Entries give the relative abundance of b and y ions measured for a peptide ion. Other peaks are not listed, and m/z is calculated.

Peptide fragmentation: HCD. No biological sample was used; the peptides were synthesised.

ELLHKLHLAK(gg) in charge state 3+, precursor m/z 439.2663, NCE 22
    223.142: 4% y3^2
    243.134: 44% b2
    261.156: 16% y1
    332.193: 20% y2
    356.218: 4% b3
    412.261: 13% y6^2
    436.261: 28% b7^2
    445.277: 11% y3
    480.791: 51% y7^2
    492.803: 27% b8^2
    528.322: 51% b9^2
    537.333: 100% y8^2
    593.875: 5% y9^2
    621.372: 27% b5
    734.456: 4% b6
    871.515: 5% b7
    984.599: 6% b8
    1055.636: 4% b9

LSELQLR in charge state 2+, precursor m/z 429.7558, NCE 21
    175.119: 9% y1
    201.123: 48% b2
    288.203: 11% y2
    329.698: 3% y5^2
    330.166: 10% b3
    373.214: 6% y6^2
    416.262: 25% y3
    443.250: 4% b4
    529.346: 38% y4
    571.309: 2% b5
    658.388: 97% y5
    684.393: 1% b6
    745.420: 100% y6

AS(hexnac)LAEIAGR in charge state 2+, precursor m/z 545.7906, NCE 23
    175.119: 2% y1
    232.140: 14% y2
    303.178: 21% y3
    362.156: 1% b2
    365.216: 39% y7^2
    416.262: 31% y4
    545.304: 100% y5
    616.341: 69% y6
    729.425: 30% y7

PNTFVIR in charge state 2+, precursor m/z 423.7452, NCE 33
    175.119: 43% y1
    212.103: 34% b2
    288.203: 15% y2
    313.151: 7% b3
    387.271: 30% y3
    534.340: 29% y4
    635.388: 66% y5
    749.430: 100% y6

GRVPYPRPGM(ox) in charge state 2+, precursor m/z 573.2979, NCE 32
    166.053: 57% y1
    214.130: 83% b2
    223.075: 8% y2
    313.198: 40% b3
    320.127: 67% y3
    413.738: 89% b7^2
    417.202: 25% y7^2
    466.737: 7% y8^2
    490.775: 24% b9^2
    544.787: 4% y9^2
    670.367: 4% b6
    736.345: 14% y6
    826.468: 10% b7
    833.397: 100% y7
    932.466: 35% y8